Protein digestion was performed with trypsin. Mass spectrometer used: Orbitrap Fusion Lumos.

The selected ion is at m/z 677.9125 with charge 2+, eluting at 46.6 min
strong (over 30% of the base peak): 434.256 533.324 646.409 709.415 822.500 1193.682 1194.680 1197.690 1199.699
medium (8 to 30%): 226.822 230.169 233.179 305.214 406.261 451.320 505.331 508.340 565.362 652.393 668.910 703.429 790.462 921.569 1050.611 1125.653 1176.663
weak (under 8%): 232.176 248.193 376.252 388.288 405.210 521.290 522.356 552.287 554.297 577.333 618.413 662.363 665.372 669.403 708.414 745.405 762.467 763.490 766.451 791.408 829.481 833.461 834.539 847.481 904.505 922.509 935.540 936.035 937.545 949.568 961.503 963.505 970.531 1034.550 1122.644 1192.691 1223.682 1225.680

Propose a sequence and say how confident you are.
(tmtpro)-EVIGSGGK(tmtpro) - 99%

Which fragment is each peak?
709.42: y5+, 434.26: b1+, 533.32: b2+, 646.41: b3+, 822.50: y6+, 565.36: y3+, 921.57: y7+, 451.32: y1+, 652.39: y4+, 790.46: b5+, 305.21: tag ion, 703.43: b4+, 505.33: a2+, 508.34: y2+, 406.26: a1+, 668.91: precursor-H2O++, 904.51: b7+, 847.48: b6+, 618.41: a3+, 762.47: a5+, 669.40: precursor-NH3++

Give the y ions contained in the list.
y1, y2, y3, y4, y5, y6 and y7.

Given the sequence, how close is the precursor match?
The m/z should be 677.9129 in theory, so the error is -0.6 ppm.

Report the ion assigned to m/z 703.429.
m/z 703.429 is identified as b4+, representing the first 4 residues (EVIG), charge 1+.

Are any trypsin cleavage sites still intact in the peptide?
Count: 0.